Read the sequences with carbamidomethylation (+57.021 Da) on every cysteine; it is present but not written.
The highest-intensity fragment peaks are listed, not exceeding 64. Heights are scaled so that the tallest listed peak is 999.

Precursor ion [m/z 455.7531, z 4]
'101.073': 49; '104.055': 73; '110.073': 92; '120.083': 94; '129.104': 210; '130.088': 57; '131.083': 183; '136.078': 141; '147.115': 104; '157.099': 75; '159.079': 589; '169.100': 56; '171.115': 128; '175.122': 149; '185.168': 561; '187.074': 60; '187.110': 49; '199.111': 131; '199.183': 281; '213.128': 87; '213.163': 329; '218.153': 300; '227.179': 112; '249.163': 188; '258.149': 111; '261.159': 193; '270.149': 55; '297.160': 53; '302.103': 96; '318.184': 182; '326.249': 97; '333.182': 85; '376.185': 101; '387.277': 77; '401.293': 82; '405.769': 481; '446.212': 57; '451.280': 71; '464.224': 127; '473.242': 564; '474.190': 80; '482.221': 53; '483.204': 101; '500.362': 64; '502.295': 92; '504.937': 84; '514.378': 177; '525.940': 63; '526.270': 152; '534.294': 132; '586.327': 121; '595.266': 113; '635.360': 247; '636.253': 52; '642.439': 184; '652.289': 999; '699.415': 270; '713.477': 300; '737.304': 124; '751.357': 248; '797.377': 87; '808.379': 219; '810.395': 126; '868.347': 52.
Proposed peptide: LLQGFGHPEM[Oxidation]GHILVR
Probability: 90%
Formula: C82H130N24O21S
Calculated monoisotopic mass: 1818.9563 Da
Mass error: +14.8 ppm
Share of listed intensity explained: 11%
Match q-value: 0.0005
Protein: Fructokinase (CKN69_05285, A0A2R8A2U8)
Order not fixed by the main ion series: Q3-H7, P8-H12, L14-V15
What each peak is: 199.18 a(2); 175.12 y(1); 534.29 y(9)(2+); 227.18 b(2); 120.08 immonium F; 110.07 immonium H; 502.30 y(9)-CH4SO(2+); 387.28 y(3); 104.06 immonium M; 500.36 y(4); 101.07 immonium Q
Likely interfering peptide: TPAQIILR (2+), giving 199.11 b(2); 270.15 b(3); 401.29 y(3); 514.38 y(4); 642.44 y(5); 713.48 y(6)

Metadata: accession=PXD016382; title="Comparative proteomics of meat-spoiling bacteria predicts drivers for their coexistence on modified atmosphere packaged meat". Proteolysis: trypsin. Instrument = Q Exactive HF-X; fragmentation = HCD.